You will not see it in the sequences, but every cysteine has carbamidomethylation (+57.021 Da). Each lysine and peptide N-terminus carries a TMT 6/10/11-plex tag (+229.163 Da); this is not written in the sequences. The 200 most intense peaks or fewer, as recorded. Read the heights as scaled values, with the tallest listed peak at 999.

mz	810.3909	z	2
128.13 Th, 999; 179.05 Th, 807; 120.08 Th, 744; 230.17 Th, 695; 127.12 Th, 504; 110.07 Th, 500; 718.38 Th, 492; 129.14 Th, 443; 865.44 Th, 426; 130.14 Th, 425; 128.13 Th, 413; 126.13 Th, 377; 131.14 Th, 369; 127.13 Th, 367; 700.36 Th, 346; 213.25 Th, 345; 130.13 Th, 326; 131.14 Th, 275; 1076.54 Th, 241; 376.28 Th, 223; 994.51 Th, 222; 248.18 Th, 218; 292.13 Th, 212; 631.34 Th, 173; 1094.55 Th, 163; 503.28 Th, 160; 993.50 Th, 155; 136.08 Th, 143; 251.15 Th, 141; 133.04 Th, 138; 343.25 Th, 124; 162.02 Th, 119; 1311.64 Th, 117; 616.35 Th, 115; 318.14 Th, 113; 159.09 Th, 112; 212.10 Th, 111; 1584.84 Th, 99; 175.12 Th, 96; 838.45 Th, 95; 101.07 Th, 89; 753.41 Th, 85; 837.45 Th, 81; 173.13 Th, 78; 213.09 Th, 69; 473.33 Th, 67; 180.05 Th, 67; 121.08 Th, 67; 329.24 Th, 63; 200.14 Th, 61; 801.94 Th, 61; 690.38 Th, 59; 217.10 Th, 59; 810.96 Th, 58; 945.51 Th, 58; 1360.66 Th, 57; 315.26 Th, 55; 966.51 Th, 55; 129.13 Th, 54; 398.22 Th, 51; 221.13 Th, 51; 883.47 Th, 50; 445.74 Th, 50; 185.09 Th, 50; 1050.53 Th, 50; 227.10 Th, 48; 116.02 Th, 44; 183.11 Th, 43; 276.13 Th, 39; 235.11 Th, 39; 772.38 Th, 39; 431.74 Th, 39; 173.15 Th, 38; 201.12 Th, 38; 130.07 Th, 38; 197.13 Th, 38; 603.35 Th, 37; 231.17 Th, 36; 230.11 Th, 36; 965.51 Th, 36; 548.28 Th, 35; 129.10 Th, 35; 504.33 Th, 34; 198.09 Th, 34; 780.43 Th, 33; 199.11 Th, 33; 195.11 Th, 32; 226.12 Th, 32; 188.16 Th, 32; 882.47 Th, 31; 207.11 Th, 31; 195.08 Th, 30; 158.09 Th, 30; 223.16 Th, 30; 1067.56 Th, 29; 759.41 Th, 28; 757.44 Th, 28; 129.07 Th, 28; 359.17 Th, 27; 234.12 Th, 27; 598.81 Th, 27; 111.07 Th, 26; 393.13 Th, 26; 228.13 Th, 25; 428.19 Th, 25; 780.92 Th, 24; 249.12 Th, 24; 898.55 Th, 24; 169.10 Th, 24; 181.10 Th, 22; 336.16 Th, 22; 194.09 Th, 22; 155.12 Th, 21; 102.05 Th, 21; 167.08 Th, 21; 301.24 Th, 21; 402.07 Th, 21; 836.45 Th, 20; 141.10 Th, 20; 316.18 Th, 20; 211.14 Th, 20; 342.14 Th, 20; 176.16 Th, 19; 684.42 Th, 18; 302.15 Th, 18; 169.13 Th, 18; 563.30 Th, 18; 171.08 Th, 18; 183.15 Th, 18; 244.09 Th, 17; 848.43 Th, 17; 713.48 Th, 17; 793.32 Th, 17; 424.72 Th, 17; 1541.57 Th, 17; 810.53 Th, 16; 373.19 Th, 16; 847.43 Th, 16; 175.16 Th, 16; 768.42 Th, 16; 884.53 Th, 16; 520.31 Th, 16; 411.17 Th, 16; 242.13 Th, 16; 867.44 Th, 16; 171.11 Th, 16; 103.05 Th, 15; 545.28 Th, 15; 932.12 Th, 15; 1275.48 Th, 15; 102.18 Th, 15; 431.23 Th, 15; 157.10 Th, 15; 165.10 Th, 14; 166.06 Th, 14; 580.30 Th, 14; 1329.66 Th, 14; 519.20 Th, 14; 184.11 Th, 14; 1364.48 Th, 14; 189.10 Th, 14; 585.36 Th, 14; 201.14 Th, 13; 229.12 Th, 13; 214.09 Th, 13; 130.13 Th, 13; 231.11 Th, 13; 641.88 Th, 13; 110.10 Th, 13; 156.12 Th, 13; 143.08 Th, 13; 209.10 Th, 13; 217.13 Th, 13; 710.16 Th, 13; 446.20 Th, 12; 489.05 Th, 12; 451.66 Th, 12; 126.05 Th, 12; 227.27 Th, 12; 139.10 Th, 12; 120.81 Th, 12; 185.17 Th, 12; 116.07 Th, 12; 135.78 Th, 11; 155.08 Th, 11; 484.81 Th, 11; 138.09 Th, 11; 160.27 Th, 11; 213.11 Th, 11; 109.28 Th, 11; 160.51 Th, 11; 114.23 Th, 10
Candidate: LCQSFQTFSIC (99%)
PTMs: only the fixed ones
Monoisotopic mass: 1618.7686 Da
Mass error: -0.9 ppm
Backbone bonds with an ion: 9 of 10
Protein's organism: Homo sapiens
Neutral mass: 1618.767 Da
Specificity: one end was not made by the enzyme
Fragment ions: 101.07 immonium Q; 120.08 immonium F; 121.08 immonium F isotope; 126.13 tag reporter; 127.12 tag reporter; 127.13 tag reporter; 128.13 tag reporter; 128.13 tag reporter; 129.13 tag reporter; 129.14 tag reporter; 130.13 tag reporter; 130.13 tag reporter; 130.14 tag reporter; 131.14 tag reporter; 131.14 tag reporter; 133.04 immonium C(cam); 173.13 int SI-CO; 179.05 y1; 180.05 y1 isotope; 183.11 int SI-H2O; 201.12 int SI; 207.11 int SF-CO; 212.10 int QT-H2O; 213.11 int QT-H2O isotope; 217.10 int SF-H2O; 221.13 int TF-CO; 230.11 int QT; 230.17 whole tag; 231.11 int TF-H2O; 231.17 whole tag isotope; 235.11 int SF; 249.12 int TF; 276.13 int FQ; 292.13 y2; 315.26 a1; 318.14 int TFS-H2O; 336.16 int TFS; 343.25 b1; 503.28 b2; 603.35 a3; 631.34 b3; 690.38 a4; 700.36 b4-H2O; 718.38 b4; 837.45 a5; 847.43 b5-H2O; 848.43 b5-H2O isotope; 865.44 b5; 965.51 a6; 993.50 b6; 1076.54 b7-H2O; 1094.55 b7

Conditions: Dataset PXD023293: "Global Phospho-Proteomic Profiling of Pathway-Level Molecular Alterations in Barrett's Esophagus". The sample material stems from Homo sapiens. Recorded for this sample: material: esophageal biopsy; multiplexed: Barrett's esophagus, paired adjacent normal and non-Barrett's control biopsies. Digest: trypsin. Run on Q Exactive HF-X. The peak lists were processed by MaxQuant, which moves fragments of known charge to their 1+ m/z.